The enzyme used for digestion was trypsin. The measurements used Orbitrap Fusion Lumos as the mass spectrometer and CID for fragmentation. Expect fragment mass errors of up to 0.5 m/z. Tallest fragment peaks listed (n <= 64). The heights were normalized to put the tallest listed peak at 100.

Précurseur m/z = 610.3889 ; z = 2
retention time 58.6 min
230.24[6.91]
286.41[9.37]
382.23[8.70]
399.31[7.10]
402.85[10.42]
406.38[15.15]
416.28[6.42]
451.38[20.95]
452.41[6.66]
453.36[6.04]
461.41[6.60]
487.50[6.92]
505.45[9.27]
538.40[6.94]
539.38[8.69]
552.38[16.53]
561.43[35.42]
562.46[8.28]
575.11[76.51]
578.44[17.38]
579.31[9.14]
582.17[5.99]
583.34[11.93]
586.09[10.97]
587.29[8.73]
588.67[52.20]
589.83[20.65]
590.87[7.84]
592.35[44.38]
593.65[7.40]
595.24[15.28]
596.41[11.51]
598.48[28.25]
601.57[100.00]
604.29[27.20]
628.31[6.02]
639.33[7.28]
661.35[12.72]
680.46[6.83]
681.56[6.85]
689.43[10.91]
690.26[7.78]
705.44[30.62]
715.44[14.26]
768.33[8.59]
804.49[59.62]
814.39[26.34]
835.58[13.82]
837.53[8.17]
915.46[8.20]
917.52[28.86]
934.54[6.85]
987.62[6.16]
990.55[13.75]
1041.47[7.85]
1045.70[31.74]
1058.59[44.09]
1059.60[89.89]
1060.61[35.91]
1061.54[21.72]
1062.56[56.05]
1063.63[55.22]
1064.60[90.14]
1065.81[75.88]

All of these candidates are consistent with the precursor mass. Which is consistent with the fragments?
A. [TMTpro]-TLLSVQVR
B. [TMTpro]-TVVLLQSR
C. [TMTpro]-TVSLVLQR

Selected: C, [TMTpro]-TVSLVLQR. b and y ions matched to peaks: 4 for A, 6 for B and 11 for C.

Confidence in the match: 0.99
Peak annotations: 406.38 b_1; 416.28 y_3; 505.45 b_2; 592.35 b_3; 601.57 precursor-H2O²⁺; 628.31 y_5; 705.44 b_4; 715.44 y_6; 804.49 b_5; 814.39 y_7; 917.52 b_6; 1045.70 b_7